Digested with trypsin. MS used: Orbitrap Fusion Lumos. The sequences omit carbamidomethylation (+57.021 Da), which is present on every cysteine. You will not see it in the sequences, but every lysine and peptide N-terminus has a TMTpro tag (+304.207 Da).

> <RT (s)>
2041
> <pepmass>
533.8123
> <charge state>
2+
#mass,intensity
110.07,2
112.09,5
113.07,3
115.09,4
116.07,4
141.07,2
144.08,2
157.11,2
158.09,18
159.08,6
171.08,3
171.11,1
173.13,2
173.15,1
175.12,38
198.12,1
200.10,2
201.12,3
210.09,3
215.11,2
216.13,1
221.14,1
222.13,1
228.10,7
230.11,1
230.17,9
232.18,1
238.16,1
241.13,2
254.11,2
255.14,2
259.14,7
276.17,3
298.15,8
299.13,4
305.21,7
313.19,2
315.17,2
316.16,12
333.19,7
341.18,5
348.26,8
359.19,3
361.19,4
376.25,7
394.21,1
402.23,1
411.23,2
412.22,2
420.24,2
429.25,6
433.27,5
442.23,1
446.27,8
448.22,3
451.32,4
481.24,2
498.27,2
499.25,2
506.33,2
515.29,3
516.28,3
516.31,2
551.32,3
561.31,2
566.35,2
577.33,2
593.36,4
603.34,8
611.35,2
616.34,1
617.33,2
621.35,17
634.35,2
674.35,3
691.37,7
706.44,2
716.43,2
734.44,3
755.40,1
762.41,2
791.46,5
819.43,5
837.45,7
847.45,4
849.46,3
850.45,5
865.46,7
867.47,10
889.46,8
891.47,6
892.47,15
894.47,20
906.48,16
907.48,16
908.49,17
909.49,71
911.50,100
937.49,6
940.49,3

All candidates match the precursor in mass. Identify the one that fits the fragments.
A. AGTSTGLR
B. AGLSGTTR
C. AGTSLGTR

C fits best. For the b and y ions, the match counts are 7 for A, 7 for B and 11 for C.

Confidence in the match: 99%
Ions assigned: 112.09 imm(R-NH3), 157.11 y1-H2O, 158.09 y1-NH3, 175.12 y1, 259.14 y2-NH3, 276.17 y2, 305.21 intact tag, 316.16 y3-NH3, 333.19 y3, 348.26 a1, 376.25 b1, 429.25 y4-NH3, 433.27 b2, 446.27 y4, 506.33 a3, 515.29 y5-H2O, 516.28 y5-NH3, 516.31 b3-H2O, 593.36 a4, 603.34 b4-H2O, 616.34 y6-H2O, 617.33 y6-NH3, 621.35 b4, 634.35 y6, 674.35 y7-NH3, 691.37 y7, 706.44 a5, 716.43 b5-H2O, 734.44 b5, 791.46 b6